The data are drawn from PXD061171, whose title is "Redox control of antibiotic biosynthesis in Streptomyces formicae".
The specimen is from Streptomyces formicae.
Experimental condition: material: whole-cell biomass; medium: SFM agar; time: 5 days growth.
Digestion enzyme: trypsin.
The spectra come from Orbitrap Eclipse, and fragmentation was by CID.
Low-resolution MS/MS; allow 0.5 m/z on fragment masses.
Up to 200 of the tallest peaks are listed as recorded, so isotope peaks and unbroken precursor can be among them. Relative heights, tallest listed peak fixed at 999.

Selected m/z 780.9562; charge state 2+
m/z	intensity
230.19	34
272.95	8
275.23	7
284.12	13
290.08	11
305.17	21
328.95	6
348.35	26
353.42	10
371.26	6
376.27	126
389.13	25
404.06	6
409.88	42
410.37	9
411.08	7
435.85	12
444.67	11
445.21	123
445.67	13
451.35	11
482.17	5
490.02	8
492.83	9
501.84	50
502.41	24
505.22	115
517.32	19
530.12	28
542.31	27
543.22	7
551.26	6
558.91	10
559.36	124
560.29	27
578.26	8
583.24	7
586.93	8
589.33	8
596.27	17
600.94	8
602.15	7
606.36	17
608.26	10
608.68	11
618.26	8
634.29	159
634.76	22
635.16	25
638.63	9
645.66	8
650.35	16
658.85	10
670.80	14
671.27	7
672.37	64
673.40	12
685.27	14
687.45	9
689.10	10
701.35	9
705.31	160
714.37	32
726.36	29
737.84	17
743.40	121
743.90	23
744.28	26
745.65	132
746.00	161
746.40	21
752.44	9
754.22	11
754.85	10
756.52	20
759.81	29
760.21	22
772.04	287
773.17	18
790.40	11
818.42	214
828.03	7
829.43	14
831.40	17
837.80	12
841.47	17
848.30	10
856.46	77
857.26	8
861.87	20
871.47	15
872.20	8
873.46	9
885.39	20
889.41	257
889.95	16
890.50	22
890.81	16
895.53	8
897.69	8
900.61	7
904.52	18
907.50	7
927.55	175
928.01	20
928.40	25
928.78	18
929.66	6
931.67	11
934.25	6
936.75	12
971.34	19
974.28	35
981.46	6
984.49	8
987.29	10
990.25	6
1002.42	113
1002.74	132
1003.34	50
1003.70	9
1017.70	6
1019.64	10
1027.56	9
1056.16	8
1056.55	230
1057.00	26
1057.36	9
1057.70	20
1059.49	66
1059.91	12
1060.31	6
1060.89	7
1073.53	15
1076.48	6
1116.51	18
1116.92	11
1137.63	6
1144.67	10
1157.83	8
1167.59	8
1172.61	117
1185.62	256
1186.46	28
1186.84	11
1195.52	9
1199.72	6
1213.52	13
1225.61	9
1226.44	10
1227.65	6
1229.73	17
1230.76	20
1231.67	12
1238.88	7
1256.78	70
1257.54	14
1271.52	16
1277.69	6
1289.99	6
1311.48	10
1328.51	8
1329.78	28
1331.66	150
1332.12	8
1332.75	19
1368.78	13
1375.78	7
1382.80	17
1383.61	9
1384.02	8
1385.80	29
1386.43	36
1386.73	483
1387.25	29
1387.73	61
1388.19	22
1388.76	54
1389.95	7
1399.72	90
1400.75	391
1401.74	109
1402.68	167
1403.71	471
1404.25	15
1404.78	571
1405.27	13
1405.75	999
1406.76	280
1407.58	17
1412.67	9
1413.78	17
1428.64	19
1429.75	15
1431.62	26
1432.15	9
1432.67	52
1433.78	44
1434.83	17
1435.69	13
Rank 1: (+304.21)-AEEALAIGLVDR (90%)
Modifications: a TMTpro tag on the N-terminus; Formula: C62[13C]7H118N16[15N]2O22; Calculated monoisotopic mass: 1559.8844 Da; Explained intensity: 35%; Source protein: enoyl-CoA hydratase (KY5_5599, A0A291QGH4); Taxon: Streptomyces formicae; Order not fixed by the main ion series: V10-D11
Peak annotations: {"1386.73": "b11", "772.04": "p-18^2", "889.41": "b6", "1185.62": "y11", "1056.55": "y10", "818.42": "b5", "927.55": "y9", "705.31": "b4", "634.29": "b3", "376.27": "b1", "559.36": "y5", "743.40": "y7", "1172.61": "b9", "505.22": "b2", "1002.42": "b7", "856.46": "y8", "1059.49": "b8", "672.37": "y6", "726.36": "y7-17", "1186.46": "y11 isotope", "542.31": "y5-17", "560.29": "y5 isotope", "348.35": "a1", "389.13": "y3", "502.41": "y4", "673.40": "y6 isotope", "857.26": "y8 isotope", "543.22": "y5-17 isotope"}